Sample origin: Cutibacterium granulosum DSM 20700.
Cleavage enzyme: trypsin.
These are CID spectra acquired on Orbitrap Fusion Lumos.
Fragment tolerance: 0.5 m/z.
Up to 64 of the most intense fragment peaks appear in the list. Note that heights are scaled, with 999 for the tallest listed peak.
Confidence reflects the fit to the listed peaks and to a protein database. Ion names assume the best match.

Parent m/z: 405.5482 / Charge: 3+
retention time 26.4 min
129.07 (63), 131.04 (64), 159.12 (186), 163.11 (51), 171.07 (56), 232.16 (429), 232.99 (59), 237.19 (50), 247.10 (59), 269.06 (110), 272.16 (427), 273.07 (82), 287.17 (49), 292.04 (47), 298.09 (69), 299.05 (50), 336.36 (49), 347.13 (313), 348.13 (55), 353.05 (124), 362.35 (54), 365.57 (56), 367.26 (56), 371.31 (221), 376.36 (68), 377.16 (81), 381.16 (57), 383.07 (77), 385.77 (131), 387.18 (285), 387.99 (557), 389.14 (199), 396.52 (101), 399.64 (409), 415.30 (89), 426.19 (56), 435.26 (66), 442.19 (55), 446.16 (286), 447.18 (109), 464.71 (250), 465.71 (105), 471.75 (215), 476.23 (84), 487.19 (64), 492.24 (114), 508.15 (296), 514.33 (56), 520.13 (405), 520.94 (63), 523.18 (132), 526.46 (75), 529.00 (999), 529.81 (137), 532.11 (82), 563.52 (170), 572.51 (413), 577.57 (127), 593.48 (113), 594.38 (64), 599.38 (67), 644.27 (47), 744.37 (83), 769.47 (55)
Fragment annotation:
y2: 232.16
y3: 347.13
y4: 446.16
y7^2+: 415.30
y8^2+: 464.71
y9^2+: 529.00
y9^3+: 353.05
y10^2+: 572.51
b2: 159.12
b3: 287.17
b5: 523.18
b7: 769.47
b9^2+: 492.24
b3-H2O: 269.06
a2: 131.04
parent-H2O^3+: 399.64
y4 13C: 447.18
Likeliest peptide: ASQVHVFVDGR (prob. 99%)
Modified residues: none; Molecular formula: C53H83N17O16; Calculated monoisotopic mass: 1213.6204 Da; Precursor error: +2.0 ppm; Bond coverage: 8 of 10; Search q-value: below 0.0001; Protein's organism: Cutibacterium granulosum; Stretches of unproven order: V6-F7, G10-R11